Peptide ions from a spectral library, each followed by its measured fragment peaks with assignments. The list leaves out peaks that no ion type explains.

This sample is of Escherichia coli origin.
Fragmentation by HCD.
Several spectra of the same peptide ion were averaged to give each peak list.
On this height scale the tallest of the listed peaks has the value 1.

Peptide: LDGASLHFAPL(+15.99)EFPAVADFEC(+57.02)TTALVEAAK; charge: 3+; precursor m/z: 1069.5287
268.165,0.461 = int(PAV)
289.187,0.331 = y3+
339.202,1.000 = int(PAVA)
400.220,0.156 = y4-H2O+
418.229,0.648 = y4+
454.228,0.478 = int(PAVAD)
517.298,0.471 = y5+
630.384,0.351 = y6+
701.425,0.269 = y7+
707.857,0.159 = b13++
756.384,0.165 = b14++
802.472,0.258 = y8+
896.948,0.166 = y17++
903.518,0.343 = y9+
912.458,0.811 = b9+
1063.545,0.600 = y10+
1138.590,0.177 = b11+
1175.564,0.219 = y11-NH3+
1192.589,0.414 = y11+
1267.632,0.361 = b12+
1339.670,0.283 = y12+
1414.703,0.651 = b13+
1416.693,0.214 = y26-H2O++
1454.681,0.403 = y13+
1525.721,0.386 = y14+
Conf.: firm, 99%